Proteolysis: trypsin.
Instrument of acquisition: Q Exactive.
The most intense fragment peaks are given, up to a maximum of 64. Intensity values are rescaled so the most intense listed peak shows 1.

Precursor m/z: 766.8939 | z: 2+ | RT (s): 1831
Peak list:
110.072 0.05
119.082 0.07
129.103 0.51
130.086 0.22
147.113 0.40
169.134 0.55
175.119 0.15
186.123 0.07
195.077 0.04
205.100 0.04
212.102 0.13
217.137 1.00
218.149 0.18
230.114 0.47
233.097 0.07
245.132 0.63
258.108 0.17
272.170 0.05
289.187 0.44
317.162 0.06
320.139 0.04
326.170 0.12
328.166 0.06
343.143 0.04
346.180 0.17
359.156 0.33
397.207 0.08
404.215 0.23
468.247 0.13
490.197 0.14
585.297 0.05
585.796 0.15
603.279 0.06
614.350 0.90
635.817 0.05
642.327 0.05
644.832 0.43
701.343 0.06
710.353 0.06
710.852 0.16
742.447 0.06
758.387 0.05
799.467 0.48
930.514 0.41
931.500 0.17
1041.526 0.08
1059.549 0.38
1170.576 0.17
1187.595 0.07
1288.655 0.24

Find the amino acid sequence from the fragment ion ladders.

The neutral mass of the precursor (m/z 766.8939, 2+) is 1531.773 Da.

The y-ion series, read from the C-terminus, with a start of 19.018 (water plus a proton):
y1 147.113: +128.095 = K
y2 218.149: +71.036 = A
y3 289.187: +71.038 = A
y4 404.215: +115.028 = D
y6 614.350: +210.135 = a gap that may be L/I + P (this step gives no order)
y7 742.447: +128.097 = K
y8 799.467: +57.020 = G
y9 930.514: +131.047 = M
y10 1059.549: +129.035 = E
y12 1288.655: +229.106 = a gap that may be Q + T (this step gives no order)
Delta (MH+ - last y): 244.13 = a gap that may be F + P, or L/I + M (this step gives no order)

b ions in order from the N-terminus, measured from a proton (1.007):
b2 245.132: +244.125 = a gap that may be F + P, or L/I + M (this step gives no order)
b3 346.180: +101.048 = T
b5 603.279: +257.099 = a gap that may be A + W, or C(+57.02) + P, or E + Q (this step gives no order)

Joining the ladders at b 346.180 and y 1059.549: 128.06 = Q

From these steps alone: [gap 244.125]TQEMGK[gap 210.135]DAAK.

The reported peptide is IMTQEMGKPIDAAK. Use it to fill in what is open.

Gap 244.125 -> IM (244.125)
Gap 210.135 -> PI (210.137)
Whole peptide: calculated 1531.774 Da, measured 1531.773.

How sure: 0.99
Peak labels:
129.103,y1-H2O
130.086,y1-NH3
147.113,y1
186.123,internal-GK
205.100,internal-MT-CO
212.102,internal-TQ-H2O
217.137,a2
218.149,y2
230.114,internal-TQ
233.097,internal-MT
245.132,b2
258.108,internal-QE
289.187,y3
317.162,internal-MGK
326.170,internal-PID
328.166,b3-H2O
346.180,b3
359.156,internal-TQE
397.207,internal-PIDA
404.215,y4
468.247,internal-PIDAA
490.197,internal-MTQE
585.297,y11-H2O^2+
585.796,y11-NH3^2+
603.279,b5
614.350,y6
644.832,y12^2+
701.343,y13-H2O^2+
710.353,y13^2+
742.447,y7
758.387,prec-NH3^2+
799.467,y8
930.514,y9
1059.549,y10
1170.576,y11-NH3
1288.655,y12